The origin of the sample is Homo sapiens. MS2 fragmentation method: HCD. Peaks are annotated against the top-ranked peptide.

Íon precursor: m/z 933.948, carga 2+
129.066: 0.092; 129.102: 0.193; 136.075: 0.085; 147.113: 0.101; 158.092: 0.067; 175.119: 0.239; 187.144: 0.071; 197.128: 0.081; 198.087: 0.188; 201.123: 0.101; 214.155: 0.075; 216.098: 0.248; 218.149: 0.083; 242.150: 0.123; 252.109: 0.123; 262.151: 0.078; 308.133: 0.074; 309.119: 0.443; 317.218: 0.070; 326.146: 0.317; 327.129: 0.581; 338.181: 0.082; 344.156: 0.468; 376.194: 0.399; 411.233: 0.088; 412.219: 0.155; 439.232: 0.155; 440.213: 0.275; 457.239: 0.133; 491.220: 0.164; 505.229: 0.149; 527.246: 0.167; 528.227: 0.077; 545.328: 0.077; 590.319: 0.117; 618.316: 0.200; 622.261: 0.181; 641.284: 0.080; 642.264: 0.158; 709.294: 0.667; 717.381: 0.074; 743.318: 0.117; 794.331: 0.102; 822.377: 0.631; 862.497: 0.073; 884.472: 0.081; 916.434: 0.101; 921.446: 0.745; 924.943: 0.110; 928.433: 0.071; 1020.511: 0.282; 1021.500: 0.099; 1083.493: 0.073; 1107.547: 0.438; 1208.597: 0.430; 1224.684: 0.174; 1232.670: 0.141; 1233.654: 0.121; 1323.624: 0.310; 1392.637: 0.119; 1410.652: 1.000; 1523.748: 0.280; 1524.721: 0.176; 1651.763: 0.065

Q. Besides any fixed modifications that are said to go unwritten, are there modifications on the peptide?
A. Modifications to report: none.

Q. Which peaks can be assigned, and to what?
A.
158.092 → y1-NH3
175.119 → y1
198.087 → b2-H2O
201.123 → int IS
214.155 → int QI-CO
216.098 → b2
242.150 → int QI
262.151 → y2
326.146 → b3-H2O
327.129 → b3-NH3
344.156 → b3
376.194 → y3
439.232 → b4-H2O
440.213 → b4-NH3
457.239 → b4
491.220 → y4
527.246 → b5-NH3
622.261 → y5
641.284 → b6-H2O
709.294 → y6
743.318 → b7-NH3
822.377 → y7
921.446 → y8
924.943 → parent-H2O²⁺
928.433 → b9-H2O
1020.511 → y9
1107.547 → y10
1208.597 → y11
1323.624 → y12
1392.637 → y13-H2O
1410.652 → y13
1523.748 → y14

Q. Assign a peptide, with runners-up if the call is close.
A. {"QSQISDTSVVLSMDNSR": "almost certain, 99%"}

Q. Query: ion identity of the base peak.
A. Ion: y13. m/z: 1410.652. Corresponds to the last 13 residues (SDTSVVLSMDNSR), charge 1+.

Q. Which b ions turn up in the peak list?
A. b2, b3 and b4.